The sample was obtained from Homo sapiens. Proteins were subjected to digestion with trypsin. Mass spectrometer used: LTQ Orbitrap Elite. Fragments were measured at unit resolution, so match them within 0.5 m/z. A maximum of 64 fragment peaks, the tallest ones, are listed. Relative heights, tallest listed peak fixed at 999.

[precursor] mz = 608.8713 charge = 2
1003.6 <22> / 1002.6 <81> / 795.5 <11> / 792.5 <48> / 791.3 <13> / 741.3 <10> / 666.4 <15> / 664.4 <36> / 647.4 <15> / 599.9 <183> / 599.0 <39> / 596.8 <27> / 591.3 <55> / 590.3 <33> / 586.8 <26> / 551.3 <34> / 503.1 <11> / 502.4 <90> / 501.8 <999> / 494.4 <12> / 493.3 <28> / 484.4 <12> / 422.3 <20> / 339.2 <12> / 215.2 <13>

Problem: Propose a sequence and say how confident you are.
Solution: LTPLQLEIQR[+6.0201] (prob. 99%)

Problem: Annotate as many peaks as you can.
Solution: 501.8 -> y(8)++ | 599.9 -> parent-H2O++ | 1002.6 -> y(8) | 792.5 -> y(6) | 664.4 -> y(5) | 551.3 -> y(4) | 1003.6 -> y(8) M+1 | 422.3 -> y(3) | 647.4 -> y(5)-NH3 | 666.4 -> b(6) | 795.5 -> b(7)

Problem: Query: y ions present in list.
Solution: y3, y4, y5, y6 and y8.

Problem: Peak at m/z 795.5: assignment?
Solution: It is b(7) at m/z 795.5: the first 7 residues (LTPLQLE), charge 1+.